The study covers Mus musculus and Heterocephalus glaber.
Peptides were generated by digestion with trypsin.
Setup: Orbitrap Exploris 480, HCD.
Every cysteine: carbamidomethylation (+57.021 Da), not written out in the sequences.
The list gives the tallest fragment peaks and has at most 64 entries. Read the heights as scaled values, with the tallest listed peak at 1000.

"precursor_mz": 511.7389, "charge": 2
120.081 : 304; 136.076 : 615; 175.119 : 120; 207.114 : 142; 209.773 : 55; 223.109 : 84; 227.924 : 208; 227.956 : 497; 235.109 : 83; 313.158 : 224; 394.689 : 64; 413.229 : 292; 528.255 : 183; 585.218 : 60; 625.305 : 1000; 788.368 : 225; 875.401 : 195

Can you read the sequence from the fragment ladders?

The neutral mass of the precursor (m/z 511.7389, 2+) is 1021.463 Da.

y ladder, read from the C-terminal end, beginning with water plus a proton (19.018):
y1 175.119: +156.101 = R
y3 413.229: +238.110 = a gap that may be H + T (this step gives no order)
y4 528.255: +115.026 = D
y5 625.305: +97.050 = P
y6 788.368: +163.063 = Y
y7 875.401: +87.033 = S
From the last y ion up to MH+: 147.07 = F

Sequence with mass gaps: FSYPD{238.110}R.

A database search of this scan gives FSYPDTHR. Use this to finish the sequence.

238.110 = TH (calculated 238.107)
Total: 1021.462 Da calculated, 1021.463 Da from the precursor.

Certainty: 99%
Assignments: 120.081 -> F immonium; 136.076 -> Y immonium; 175.119 -> y1; 207.114 -> a2; 235.109 -> b2; 313.158 -> y5^2+; 394.689 -> y6^2+; 413.229 -> y3; 528.255 -> y4; 625.305 -> y5; 788.368 -> y6; 875.401 -> y7